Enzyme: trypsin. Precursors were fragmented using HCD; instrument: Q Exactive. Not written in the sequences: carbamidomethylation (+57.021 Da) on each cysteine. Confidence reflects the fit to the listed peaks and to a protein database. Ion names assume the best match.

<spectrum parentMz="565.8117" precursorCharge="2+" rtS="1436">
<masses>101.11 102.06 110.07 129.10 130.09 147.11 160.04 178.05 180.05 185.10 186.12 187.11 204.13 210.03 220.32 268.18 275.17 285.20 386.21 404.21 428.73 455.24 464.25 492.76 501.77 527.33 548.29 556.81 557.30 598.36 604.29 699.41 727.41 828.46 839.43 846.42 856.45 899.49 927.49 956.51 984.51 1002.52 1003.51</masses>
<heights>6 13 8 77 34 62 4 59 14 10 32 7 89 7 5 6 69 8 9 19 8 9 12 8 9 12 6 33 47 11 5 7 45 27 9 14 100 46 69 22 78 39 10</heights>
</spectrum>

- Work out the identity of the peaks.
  {"y1": 147.11, "y2": 204.13, "y3": 275.17, "y4": 404.21, "y6": 604.29, "y8": 846.42, "y9": 1002.52, "y9^2": 501.77, "b2": 285.20, "b4": 527.33, "b5": 598.36, "b6": 727.41, "b7": 856.45, "b7^2": 428.73, "b8": 927.49, "b8^2": 464.25, "b9": 984.51, "b9^2": 492.76, "y1-H2O": 129.10, "y1-NH3": 130.09, "y2-H2O": 186.12, "y2-NH3": 187.11, "y4-H2O": 386.21, "b2-NH3": 268.18, "b7-NH3": 839.43, "b8-H2O^2": 455.24, "a1": 101.11, "a6": 699.41, "a7": 828.46, "a8": 899.49, "a9": 956.51, "parent-H2O^2": 556.81, "parent-NH3^2": 557.30, "E immonium": 102.06}

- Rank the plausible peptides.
  KRLEAEEAGK (near certain, 99%)